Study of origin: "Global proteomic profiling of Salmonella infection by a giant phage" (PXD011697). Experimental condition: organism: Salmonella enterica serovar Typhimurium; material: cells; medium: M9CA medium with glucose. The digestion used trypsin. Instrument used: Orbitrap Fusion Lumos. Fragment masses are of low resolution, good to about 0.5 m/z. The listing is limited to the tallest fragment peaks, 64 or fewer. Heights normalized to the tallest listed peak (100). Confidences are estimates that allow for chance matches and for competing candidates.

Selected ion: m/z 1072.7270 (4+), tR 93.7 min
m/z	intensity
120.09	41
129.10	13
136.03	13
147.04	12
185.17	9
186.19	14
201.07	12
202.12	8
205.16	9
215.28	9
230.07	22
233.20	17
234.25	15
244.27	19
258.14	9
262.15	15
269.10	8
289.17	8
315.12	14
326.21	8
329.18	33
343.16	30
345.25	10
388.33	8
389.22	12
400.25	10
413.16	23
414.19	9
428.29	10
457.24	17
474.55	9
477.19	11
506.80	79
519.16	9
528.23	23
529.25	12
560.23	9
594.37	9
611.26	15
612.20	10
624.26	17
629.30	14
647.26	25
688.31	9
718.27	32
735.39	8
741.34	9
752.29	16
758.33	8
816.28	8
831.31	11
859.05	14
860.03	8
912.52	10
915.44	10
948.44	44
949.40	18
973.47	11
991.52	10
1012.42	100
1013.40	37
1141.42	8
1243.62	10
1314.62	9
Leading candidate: NDINATFGSAPSIDLYNNYHPEYFAFGGAEPYQM(+15.99)NESK - 90%
Chemical formula: C192H267N47O64S; Calculated monoisotopic mass: 4286.8804 Da; Explained intensity: 50%; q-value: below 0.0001; Neutral mass: 4286.879 Da; Order not fixed by the main ion series: N1-D2, F7-A10, P11-A29, N35-S37
Peak identities: y8 at 1012.42 | y8 2+ at 506.80 | immonium F at 120.09 | y8 13C at 1013.40 | b3 at 343.16 | b5 at 528.23 | b2 at 230.07 | b4 at 457.24 | y5 at 624.26 | y6 at 752.29 | b6-H2O at 611.26 | a3 at 315.12 | b6 at 629.30 | y1-H2O at 129.10 | immonium Y at 136.03 | y1 at 147.04 | b10-H2O at 973.47 | y4 at 477.19 | b10 at 991.52 | y7 at 915.44 | b7-H2O at 758.33 | y9 at 1141.42 | b3-NH3 at 326.21